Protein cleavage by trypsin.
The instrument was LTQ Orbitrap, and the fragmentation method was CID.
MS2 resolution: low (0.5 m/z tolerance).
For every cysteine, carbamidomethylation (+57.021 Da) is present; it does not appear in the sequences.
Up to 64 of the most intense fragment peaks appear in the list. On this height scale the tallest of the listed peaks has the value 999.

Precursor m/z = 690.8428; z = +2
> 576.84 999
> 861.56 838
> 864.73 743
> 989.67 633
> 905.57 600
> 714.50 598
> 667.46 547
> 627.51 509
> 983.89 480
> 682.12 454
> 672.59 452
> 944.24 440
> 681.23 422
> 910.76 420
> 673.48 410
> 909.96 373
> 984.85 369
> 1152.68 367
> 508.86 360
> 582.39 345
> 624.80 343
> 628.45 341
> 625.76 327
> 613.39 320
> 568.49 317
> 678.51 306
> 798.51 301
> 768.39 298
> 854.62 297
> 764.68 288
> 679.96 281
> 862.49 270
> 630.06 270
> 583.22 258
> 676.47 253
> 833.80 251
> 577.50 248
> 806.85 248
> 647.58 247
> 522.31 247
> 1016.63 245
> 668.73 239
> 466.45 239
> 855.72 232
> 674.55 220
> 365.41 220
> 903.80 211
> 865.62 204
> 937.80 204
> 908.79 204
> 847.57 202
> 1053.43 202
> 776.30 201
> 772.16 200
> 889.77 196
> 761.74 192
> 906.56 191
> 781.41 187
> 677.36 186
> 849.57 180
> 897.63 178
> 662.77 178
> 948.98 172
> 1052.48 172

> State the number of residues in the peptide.
Length: 11 residues.

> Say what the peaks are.
365.41 -> y3 +FAK, 466.45 -> y4 +T, 613.39 -> y5 +F, 714.50 -> y6 +T, 861.56 -> y7 +F, 989.67 -> y8 +Q, 1152.68 -> y9 +Y, 576.84 -> y9(2+), 667.46 -> b5, 768.39 -> b6 +T, 1016.63 -> b8 +FT, 682.12 -> prec-H2O(2+), 862.49 -> y7 M+1

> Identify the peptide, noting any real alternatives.
DLYQFTFTFAK
Confidence: near certain, 99%
Not ruled out: n/a

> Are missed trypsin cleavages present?
No.